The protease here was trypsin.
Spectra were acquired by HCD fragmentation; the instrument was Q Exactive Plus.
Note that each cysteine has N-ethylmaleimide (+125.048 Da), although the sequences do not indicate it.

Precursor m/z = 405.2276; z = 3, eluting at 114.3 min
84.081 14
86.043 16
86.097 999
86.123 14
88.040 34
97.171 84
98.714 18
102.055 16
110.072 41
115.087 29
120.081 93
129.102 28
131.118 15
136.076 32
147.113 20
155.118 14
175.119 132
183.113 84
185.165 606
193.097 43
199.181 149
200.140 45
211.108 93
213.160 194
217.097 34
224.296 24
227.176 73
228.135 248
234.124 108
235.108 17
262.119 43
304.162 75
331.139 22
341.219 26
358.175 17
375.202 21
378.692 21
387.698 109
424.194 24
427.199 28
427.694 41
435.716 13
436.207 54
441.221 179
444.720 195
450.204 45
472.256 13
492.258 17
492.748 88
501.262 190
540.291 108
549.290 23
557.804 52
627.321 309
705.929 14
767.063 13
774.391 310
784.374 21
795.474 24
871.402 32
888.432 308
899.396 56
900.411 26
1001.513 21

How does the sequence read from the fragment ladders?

Precursor m/z 405.2276, charge 3+, neutral mass 1212.661 Da.

Series: y; read from: C-terminus; start: water plus a proton (19.018):
y1 175.119: +156.101 = R
y2 304.162: +129.043 = E
y3 441.221: +137.059 = H
y4 540.291: +99.070 = V
y5 627.321: +87.030 = S
y6 774.391: +147.070 = F
y7 888.432: +114.041 = N
y8 1001.513: +113.081 = L/I
What remains between the final y ion and the whole peptide (MH+)? 212.16 = a gap consistent with L/I + V

Together the steps give [212.16 Da]LNFSVHER, with each open stretch written as its mass. L = Leu or Ile.

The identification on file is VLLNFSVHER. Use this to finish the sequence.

- VL: calculated 212.152, observed 212.16
The whole peptide comes to 1212.662 Da, against 1212.661 measured.

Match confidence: firm
What each peak is: 86.097 [imm(L/I)]; 102.055 [imm(E)]; 110.072 [imm(H)]; 120.081 [imm(F)]; 175.119 [y1]; 185.165 [a2]; 199.181 [LL-CO internal]; 200.140 [LN-CO internal]; 213.160 [b2]; 217.097 [FS-H2O internal]; 227.176 [LL internal]; 228.135 [LN internal]; 234.124 [NF-CO internal]; 235.108 [FS internal]; 262.119 [NF internal]; 304.162 [y2]; 341.219 [LLN internal]; 375.202 [LNF internal]; 378.692 [y6-H2O²⁺]; 387.698 [y6²⁺]; 424.194 [y3-NH3]; 435.716 [y7-H2O²⁺]; 436.207 [y7-NH3²⁺]; 441.221 [y3]; 444.720 [y7²⁺]; 492.258 [y8-H2O²⁺]; 492.748 [y8-NH3²⁺]; 501.262 [y8²⁺]; 540.291 [y4]; 549.290 [y9-NH3²⁺]; 557.804 [y9²⁺]; 627.321 [y5]; 774.391 [y6]; 871.402 [y7-NH3]; 888.432 [y7]; 1001.513 [y8]